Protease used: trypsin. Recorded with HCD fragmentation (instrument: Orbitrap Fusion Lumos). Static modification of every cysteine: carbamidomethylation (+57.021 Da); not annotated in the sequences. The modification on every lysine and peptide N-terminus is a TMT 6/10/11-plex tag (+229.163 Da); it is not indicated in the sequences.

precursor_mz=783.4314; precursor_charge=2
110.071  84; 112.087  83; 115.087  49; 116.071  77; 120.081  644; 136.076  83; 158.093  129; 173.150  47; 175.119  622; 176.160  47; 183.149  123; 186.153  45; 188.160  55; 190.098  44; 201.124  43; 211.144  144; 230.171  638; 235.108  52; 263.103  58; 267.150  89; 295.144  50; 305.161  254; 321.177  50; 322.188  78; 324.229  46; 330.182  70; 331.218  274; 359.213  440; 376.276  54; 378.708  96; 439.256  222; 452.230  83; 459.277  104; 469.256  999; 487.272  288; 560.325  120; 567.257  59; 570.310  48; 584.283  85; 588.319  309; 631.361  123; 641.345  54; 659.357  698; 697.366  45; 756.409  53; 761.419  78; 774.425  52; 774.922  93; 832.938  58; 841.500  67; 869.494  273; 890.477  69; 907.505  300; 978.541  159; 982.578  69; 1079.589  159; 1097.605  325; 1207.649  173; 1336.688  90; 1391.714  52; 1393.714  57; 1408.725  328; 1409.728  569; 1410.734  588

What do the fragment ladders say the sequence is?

The neutral mass of the precursor (m/z 783.4314, 2+) is 1564.848 Da.

y ladder, read from the C-terminal end, beginning with water plus a proton (19.018):
y1 175.119: +156.101 = R
y2 322.188: +147.069 = F
y3 469.256: +147.068 = F
y4 584.283: +115.027 = D
y5 697.366: +113.083 = L/I
y7 907.505: +210.139 = perhaps L/I + P (order unknown)
y8 978.541: +71.036 = A
y9 1079.589: +101.048 = T
y10 1207.649: +128.060 = Q
From the last y ion to the whole peptide (MH+): 358.21 = E with the terminal +229.16

From a start of one proton (1.007), the b ions read from the N-terminal end:
b1 359.213: +358.206 = E with the terminal +229.16
b2 487.272: +128.059 = Q
b3 588.319: +101.047 = T
b4 659.357: +71.038 = A
b5 756.409: +97.052 = P
b6 869.494: +113.085 = L/I
b7 982.578: +113.084 = L/I
b8 1097.605: +115.027 = D
What is left from the last b ion to MH+ less water: 450.24 = residues left unassigned

The sequence assigned to this spectrum is EQTAPLIDFFR, and its computed mass is 1564.845 Da. Caveat: nothing in these steps tells L from I.

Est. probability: 99%
Peak labels: 175.119: y1+; 322.188: y2+; 469.256: y3+; 584.283: y4+; 697.366: y5+; 907.505: y7+; 978.541: y8+; 1079.589: y9+; 1207.649: y10+; 359.213: b1+; 487.272: b2+; 588.319: b3+; 659.357: b4+; 756.409: b5+; 869.494: b6+; 982.578: b7+; 1097.605: b8+; 158.093: y1-NH3+; 305.161: y2-NH3+; 452.230: y3-NH3+; 567.257: y4-NH3+; 890.477: y7-NH3+; 570.310: b3-H2O+; 641.345: b4-H2O+; 331.218: a1+; 459.277: a2+; 560.325: a3+; 631.361: a4+; 841.500: a6+; 774.425: precursor-H2O++; 774.922: precursor-NH3++; 183.149: internal-PL-CO; 211.144: internal-PL; 235.108: internal-DF-CO; 263.103: internal-DF; 267.150: internal-FF-CO; 295.144: internal-FF; 324.229: internal-PLI; 439.256: internal-PLID; 112.087: R-NH3 immonium; 120.081: F immonium; 230.171: tag ion